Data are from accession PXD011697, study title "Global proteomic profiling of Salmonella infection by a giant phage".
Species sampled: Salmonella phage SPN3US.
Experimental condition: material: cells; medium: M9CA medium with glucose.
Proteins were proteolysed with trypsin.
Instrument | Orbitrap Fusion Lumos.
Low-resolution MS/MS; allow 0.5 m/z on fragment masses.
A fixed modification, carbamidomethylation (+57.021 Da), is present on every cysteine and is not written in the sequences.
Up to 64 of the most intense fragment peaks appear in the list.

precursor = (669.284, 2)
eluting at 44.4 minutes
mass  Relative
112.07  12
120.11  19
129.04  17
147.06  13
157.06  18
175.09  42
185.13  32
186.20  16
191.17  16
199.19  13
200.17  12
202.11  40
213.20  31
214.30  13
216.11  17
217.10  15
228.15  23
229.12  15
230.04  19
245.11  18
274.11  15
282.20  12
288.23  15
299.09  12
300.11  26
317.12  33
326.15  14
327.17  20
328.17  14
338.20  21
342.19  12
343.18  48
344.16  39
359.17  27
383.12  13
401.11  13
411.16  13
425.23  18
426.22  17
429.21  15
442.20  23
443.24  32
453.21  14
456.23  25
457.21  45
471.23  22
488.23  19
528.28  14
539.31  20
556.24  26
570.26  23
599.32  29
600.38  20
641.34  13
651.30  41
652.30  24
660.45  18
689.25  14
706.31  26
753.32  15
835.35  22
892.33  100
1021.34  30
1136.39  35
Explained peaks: y7+ 892.33, y1+ 175.09, b2+ 202.11, y9+ 1136.39, b3+ 317.12, y8+ 1021.34, y3+ 359.17, y5+ 706.31, b3-NH3+ 300.11, y4-NH3+ 471.23, y6+ 835.35, y4+ 488.23, y1-H2O+ 157.06, parent-H2O++ 660.45, y2+ 288.23, y5-NH3+ 689.25, b3-H2O+ 299.09, y3-NH3+ 342.19
Best candidate: SNDEGEW(+31.99)EALR
Conf.: 0.90
PTMs: dioxidation on W7
Molecular formula: C54H80N16O24
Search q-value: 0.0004
Source protein: Uncharacterized protein (SPN3US_0053, G5DEE6)
Protein positions: 368-378
Protein's organism: Salmonella phage
Residues whose order the peaks leave open: S1-N2